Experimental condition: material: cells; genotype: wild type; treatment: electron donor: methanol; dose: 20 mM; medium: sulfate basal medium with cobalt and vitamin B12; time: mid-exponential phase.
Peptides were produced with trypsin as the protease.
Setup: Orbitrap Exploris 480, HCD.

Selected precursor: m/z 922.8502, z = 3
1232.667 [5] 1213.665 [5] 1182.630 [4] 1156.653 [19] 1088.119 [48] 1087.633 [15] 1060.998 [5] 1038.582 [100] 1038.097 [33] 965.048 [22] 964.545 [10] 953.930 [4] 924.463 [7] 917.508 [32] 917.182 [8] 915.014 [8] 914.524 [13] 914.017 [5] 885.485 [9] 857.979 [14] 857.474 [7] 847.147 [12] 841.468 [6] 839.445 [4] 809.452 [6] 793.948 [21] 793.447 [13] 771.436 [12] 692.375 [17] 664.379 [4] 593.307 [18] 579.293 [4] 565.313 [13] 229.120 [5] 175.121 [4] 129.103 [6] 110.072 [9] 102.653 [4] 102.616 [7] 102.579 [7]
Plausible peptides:
#1 IDLNHVFTLQPTRPNTVFGIGALSR	90%
Mods: none
Elemental formula: C125H200N36O35
Calculated monoisotopic mass: 2765.4977 Da
Precursor mass error: +11.2 ppm
Bond coverage: 8 of 24
Protein: Alcohol dehydrogenase (C3Y92_16320, A0A4V0YR64)
Protein positions: 8-32
Observed mass: 2765.529 Da
Residues whose order the peaks leave open: I1-D2, L3-H5, P11-S24
Peaks accounted for:
1232.667 [5] [?] 1213.665 [5] [y12-H2O] 1182.630 [4] [?] 1156.653 [19] [?] 1088.119 [48] [?] 1087.633 [15] [?] 1060.998 [5] [?] 1038.582 [100] [?] 1038.097 [33] [?] 965.048 [22] [y18^2 isotope] 964.545 [10] [y18^2] 953.930 [4] [?] 924.463 [7] [?] 917.508 [32] [?] 917.182 [8] [?] 915.014 [8] [?] 914.524 [13] [?] 914.017 [5] [y17^2] 885.485 [9] [?] 857.979 [14] [?] 857.474 [7] [y16^2] 847.147 [12] [?] 841.468 [6] [?] 839.445 [4] [b7] 809.452 [6] [?] 793.948 [21] [y15^2 isotope] 793.447 [13] [y15^2] 771.436 [12] [?] 692.375 [17] [b6] 664.379 [4] [a6] 593.307 [18] [b5] 579.293 [4] [?] 565.313 [13] [a5] 229.120 [5] [b2] 175.121 [4] [y1] 129.103 [6] [?] 110.072 [9] [Imm-H] 102.653 [4] [?] 102.616 [7] [?] 102.579 [7] [?]